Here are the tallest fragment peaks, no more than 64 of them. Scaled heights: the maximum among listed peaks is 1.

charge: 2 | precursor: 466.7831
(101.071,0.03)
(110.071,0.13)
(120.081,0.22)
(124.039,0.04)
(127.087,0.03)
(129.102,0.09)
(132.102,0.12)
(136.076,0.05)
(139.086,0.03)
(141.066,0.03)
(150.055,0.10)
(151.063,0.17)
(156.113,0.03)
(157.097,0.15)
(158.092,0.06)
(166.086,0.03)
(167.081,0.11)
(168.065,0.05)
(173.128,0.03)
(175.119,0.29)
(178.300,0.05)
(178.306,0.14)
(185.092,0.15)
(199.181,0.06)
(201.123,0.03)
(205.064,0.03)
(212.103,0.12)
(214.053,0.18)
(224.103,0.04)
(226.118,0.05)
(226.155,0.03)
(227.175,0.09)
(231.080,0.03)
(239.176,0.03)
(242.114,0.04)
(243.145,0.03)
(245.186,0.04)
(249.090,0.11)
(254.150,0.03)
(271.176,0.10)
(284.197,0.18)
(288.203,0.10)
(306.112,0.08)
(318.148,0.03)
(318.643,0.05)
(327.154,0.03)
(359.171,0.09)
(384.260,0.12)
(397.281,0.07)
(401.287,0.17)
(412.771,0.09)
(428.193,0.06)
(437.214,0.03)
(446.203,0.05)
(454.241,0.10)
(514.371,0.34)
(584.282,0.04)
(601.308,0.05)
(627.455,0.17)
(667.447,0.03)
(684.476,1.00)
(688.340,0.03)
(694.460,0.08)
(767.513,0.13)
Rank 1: TM[Oxidation]GLLLLR [99%]
Modified residues: oxidation on M2 | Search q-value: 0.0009 | Protein match: Sm protein B (O3P69_005576, A0AAW0U874) | Position in protein: 167-174 | Organism: Scylla paramamosain | Neutral mass: 931.552 Da | Residues whose order the peaks leave open: T1-M2
Assignments: 175.119 is y1; 288.203 is y2; 401.287 is y3; 514.371 is y4; 627.455 is y5; 684.476 is y6; 249.090 is b2; 306.112 is b3; 158.092 is y1-17; 271.176 is y2-17; 384.260 is y3-17; 667.447 is y6-17; 767.513 is y7-64; 185.092 is b2-64; 231.080 is b2-18; 242.114 is b3-64; 199.181 is int LL-28; 205.064 is int M[Oxidation]G; 227.175 is int LL; 284.197 is int GLL; 318.148 is int M[Oxidation]GL; 397.281 is int GLLL

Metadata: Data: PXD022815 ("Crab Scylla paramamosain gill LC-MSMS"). This one is from Scylla paramamosain. Peptides were produced with trypsin as the protease. Which instrument and fragmentation? Orbitrap Fusion Lumos and HCD.